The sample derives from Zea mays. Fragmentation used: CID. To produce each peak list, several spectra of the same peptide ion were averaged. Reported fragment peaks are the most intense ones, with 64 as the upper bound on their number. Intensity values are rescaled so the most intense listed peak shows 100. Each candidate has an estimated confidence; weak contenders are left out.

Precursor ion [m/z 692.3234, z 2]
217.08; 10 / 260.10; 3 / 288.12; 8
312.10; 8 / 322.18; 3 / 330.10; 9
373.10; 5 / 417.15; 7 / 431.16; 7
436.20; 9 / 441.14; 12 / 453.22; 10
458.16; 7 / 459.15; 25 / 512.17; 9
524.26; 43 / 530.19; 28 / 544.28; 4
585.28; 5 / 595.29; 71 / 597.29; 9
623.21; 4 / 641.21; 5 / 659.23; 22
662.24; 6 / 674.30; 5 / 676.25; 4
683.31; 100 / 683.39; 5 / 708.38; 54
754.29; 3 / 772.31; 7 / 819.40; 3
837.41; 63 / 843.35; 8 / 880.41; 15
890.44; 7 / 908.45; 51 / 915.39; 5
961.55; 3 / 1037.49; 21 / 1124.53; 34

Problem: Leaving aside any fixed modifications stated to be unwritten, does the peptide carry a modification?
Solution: None to report.

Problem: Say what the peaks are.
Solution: 322.18 (y2 +FR), 453.22 (y3 +M), 524.26 (y4 +A), 595.29 (y5 +A), 708.38 (y6 +L), 837.41 (y7 +E), 908.45 (y8 +A), 1037.49 (y9 +E), 1124.53 (y10 +S), 260.10 (b2 +QM), 676.25 (b6), 436.20 (y3-NH3), 819.40 (y7-H2O), 890.44 (y8-H2O), 330.10 (b3-NH3), 458.16 (b4-H2O), 459.15 (b4-NH3), 530.19 (b5-NH3), 659.23 (b6-NH3), 772.31 (b7-NH3), 843.35 (b8-NH3), 683.31 (precursor-H2O++), 217.08 (int SE), 288.12 (int SEA), 417.15 (int SEAE)

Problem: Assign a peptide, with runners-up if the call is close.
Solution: QMSEAELAAMFR (very strong, 99%)

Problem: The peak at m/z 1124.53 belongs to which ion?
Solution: m/z 1124.53: y10, the last 10 residues (SEAELAAMFR), charge 1+.

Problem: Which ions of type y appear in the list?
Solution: y2, y3, y4, y5, y6, y7, y8, y9 and y10.